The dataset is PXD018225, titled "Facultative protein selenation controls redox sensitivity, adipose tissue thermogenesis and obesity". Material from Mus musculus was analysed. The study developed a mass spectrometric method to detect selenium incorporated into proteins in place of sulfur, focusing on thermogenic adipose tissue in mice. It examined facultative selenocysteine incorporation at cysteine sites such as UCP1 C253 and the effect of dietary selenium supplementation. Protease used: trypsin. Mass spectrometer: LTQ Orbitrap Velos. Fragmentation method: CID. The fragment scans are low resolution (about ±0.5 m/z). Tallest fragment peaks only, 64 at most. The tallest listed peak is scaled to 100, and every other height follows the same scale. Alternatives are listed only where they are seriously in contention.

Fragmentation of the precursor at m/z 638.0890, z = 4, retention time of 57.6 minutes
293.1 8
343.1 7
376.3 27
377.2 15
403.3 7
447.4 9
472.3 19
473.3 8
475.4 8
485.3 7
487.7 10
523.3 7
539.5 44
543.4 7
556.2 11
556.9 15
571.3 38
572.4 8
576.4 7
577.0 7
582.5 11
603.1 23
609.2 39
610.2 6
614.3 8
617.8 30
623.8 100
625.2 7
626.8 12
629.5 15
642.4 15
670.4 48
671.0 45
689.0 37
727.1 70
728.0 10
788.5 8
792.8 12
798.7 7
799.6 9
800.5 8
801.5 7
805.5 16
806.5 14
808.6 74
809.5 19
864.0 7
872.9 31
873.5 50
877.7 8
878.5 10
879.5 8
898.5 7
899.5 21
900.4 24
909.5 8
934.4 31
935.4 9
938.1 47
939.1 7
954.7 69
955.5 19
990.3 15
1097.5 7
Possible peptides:
1. [TMT6plex]-QNVAYEYLC[Nethylmaleimide]HLEEAK[TMT6plex]R (0.99)
Modified residues: a TMT 6/10/11-plex tag on the N-terminus, N-ethylmaleimide on C9 and a TMT 6/10/11-plex tag on K15
Chemical formula: C108[13C]8H179N27[15N]2O33S
Theoretical neutral mass: 2548.3150 Da
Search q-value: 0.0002
Precursor neutral mass: 2548.327 Da
Order taken from the database: Q1-N2, C9-E12, E13-K15
Fragment ions:
* 808.6 = y10 2+
* 727.1 = y9 2+
* 954.7 = y12 2+
* 670.4 = y8 2+
* 539.5 = y10 3+
* 571.3 = b3
* 872.9 = y11 2+
* 934.4 = b6
* 900.4 = b12-H2O 2+
* 472.3 = b2
* 805.5 = b5
* 642.4 = b4
* 990.3 = y13 2+
* 792.8 = b15 3+
* 582.5 = y11 3+
* 447.4 = y8 3+
* 935.4 = b6 13C
* 799.6 = y10-H2O 2+
* 909.5 = b12 2+
* 572.4 = b3 13C
* 864.0 = y11-H2O 2+
* 1097.5 = b7
* 543.4 = a3